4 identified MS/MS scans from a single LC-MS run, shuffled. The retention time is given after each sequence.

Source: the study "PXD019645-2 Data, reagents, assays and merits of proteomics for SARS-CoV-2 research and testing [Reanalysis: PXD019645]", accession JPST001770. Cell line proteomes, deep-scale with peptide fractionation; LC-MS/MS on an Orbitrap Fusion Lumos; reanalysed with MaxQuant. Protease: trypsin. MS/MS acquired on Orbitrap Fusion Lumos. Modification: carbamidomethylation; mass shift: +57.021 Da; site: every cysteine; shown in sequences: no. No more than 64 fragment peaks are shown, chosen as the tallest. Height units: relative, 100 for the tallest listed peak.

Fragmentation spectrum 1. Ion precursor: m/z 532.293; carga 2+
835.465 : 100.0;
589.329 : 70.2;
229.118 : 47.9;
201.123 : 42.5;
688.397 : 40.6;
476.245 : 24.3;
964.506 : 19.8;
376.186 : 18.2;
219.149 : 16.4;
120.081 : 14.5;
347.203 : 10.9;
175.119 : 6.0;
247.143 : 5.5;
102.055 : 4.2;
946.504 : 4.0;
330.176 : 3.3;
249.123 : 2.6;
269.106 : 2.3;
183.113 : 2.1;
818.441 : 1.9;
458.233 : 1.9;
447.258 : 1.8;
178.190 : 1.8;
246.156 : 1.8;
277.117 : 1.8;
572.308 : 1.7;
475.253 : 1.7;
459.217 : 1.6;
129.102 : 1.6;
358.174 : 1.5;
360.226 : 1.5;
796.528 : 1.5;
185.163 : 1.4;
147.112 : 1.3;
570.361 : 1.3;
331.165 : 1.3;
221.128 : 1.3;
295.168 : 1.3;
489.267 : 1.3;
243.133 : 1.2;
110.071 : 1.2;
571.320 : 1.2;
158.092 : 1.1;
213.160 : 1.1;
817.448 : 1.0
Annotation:
175.12	y1 +R
246.16	y2 +A
347.20	y3 +T
476.25	y4 +E
589.33	y5 +I
295.17	y5++
688.40	y6 +V
835.47	y7 +F
964.51	y8 +E
229.12	b2 +VE
376.19	b3 +F
475.25	b4 +V
158.09	y1-NH3
330.18	y3-NH3
458.23	y4-H2O
459.22	y4-NH3
571.32	y5-H2O
572.31	y5-NH3
817.45	y7-H2O
946.50	y8-H2O
358.17	b3-H2O
201.12	a2
447.26	a4
185.16	internal VI-CO
213.16	internal VI
219.15	internal FV-CO
243.13	internal IE
247.14	internal FV
249.12	internal EF-CO
277.12	internal EF
360.23	internal FVI
489.27	internal EFVI
102.06	E immonium
120.08	F immonium
Top candidate: VEFVIETAR
P(correct): 99%
Other possibilities: nothing close
RT (min): 10.2

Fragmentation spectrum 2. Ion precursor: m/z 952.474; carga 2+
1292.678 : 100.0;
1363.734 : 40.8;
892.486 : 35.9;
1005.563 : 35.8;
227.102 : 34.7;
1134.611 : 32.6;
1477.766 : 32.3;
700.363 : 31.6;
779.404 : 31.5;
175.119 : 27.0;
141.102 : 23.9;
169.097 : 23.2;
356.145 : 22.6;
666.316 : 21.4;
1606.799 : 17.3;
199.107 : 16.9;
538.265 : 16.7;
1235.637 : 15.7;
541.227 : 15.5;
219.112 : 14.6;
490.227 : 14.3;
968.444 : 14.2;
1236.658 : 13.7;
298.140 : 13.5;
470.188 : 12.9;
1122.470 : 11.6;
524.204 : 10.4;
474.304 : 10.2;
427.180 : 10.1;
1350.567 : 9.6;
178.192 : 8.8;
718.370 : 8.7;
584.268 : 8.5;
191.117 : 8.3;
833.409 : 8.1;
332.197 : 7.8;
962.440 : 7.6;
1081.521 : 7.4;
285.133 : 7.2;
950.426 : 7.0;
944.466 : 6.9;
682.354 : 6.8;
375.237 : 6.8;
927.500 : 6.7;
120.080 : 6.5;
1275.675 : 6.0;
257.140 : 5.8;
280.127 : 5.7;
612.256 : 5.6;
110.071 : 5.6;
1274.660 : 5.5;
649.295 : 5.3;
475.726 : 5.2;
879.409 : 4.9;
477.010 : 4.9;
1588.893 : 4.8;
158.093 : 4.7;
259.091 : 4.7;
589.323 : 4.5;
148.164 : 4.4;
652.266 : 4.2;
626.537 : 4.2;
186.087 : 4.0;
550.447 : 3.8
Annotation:
175.12	y1 +R
538.27	y4 +SFE
666.32	y5 +Q
779.40	y6 +L
892.49	y7 +L
1005.56	y8 +L
1134.61	y9 +E
1292.68	y11 +GT
1363.73	y12 +A
682.35	y12++
1477.77	y13 +N
1606.80	y14 +E
169.10	b2 +AP
298.14	b3 +E
427.18	b4 +E
541.23	b5 +N
612.26	b6 +A
158.09	y1-NH3
649.30	y5-NH3
1274.66	y11-H2O
1275.68	y11-NH3
280.13	b3-H2O
524.20	b5-NH3
652.27	b7-NH3
141.10	a2
584.27	a6
186.09	internal NA
199.11	internal PE-CO
227.10	internal PE
259.09	internal EE
356.15	internal PEE
470.19	internal PEEN
120.08	F immonium
Top candidate: APEENAGTELLLQSFER
P(correct): 99%
Other possibilities: nothing close
RT (min): 14.3

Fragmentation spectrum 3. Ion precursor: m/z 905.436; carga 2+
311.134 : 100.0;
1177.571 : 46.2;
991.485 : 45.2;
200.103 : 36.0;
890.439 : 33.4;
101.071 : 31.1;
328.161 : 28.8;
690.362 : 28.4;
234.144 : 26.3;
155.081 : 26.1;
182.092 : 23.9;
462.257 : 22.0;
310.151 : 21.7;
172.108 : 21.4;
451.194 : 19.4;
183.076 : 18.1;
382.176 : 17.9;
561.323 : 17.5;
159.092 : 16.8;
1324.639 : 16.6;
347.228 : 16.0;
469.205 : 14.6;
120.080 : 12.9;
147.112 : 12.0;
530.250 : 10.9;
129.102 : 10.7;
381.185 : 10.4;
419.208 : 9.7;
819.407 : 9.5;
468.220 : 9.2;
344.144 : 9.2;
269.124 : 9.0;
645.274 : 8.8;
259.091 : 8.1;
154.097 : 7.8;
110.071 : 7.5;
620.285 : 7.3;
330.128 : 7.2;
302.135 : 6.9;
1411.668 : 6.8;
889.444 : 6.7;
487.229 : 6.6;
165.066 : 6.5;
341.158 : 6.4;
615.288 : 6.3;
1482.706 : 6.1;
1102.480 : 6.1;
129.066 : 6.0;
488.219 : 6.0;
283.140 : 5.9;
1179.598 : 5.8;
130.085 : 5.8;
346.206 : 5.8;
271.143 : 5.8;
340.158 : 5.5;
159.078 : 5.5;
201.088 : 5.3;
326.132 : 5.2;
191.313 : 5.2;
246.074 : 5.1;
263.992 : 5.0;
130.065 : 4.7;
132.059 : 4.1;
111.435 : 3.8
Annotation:
147.11	y1 +K
234.14	y2 +S
347.23	y3 +L
462.26	y4 +D
561.32	y5 +V
690.36	y6 +E
819.41	y7 +E
890.44	y8 +A
991.49	y9 +T
1177.57	y10 +W
1324.64	y11 +F
1411.67	y12 +S
1482.71	y13 +A
200.10	b2 +QA
328.16	b3 +Q
129.10	y1-H2O
130.09	y1-NH3
182.09	b2-H2O
183.08	b2-NH3
310.15	b3-H2O
311.13	b3-NH3
381.19	b4-H2O
382.18	b4-NH3
468.22	b5-H2O
469.21	b5-NH3
615.29	b6-H2O
101.07	a1
172.11	a2
159.08	internal AS
201.09	internal AE
259.09	internal EE
302.14	internal TAE
326.13	internal EVD-H2O
330.13	internal AEE
344.14	internal EVD
120.08	F immonium
159.09	W immonium
Top candidate: QAQASFWTAEEVDLSK
P(correct): 99%
Other possibilities: nothing close
RT (min): 12.5

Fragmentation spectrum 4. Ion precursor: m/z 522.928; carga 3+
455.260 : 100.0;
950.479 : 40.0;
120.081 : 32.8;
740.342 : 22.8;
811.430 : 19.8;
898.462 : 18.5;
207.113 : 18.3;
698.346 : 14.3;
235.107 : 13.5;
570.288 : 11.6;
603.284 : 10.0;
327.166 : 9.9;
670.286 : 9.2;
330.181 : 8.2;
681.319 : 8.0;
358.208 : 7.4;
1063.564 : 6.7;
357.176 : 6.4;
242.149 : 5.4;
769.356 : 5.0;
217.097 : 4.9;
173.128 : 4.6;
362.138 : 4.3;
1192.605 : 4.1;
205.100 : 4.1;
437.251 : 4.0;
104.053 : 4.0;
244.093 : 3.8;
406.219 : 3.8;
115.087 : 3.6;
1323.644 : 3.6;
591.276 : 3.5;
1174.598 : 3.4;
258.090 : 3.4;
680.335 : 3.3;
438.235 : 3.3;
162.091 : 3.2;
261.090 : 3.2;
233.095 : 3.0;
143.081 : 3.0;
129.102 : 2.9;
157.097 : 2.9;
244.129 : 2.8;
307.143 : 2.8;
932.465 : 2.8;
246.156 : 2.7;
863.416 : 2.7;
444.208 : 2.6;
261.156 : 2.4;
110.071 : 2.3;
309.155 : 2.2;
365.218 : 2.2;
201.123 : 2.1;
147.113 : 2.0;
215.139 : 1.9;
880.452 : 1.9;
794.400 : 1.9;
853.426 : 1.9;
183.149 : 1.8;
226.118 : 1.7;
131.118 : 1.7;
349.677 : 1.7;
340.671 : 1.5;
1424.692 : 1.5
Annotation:
246.16	y2 +AR
603.28	y6
740.34	y7 +H
853.43	y8 +I
950.48	y9 +P
1063.56	y10 +I
1192.61	y11 +E
1323.64	y12 +M
1424.69	y13 +T
143.08	b2 +AA
244.13	b3 +T
932.47	y9-H2O
1174.60	y11-H2O
226.12	b3-H2O
115.09	a2
362.14	internal TME
104.05	M immonium
110.07	H immonium
Top candidate: AATMEIPIHGNGEAR
P(correct): 99%
Other possibilities: nothing close
RT (min): 7.5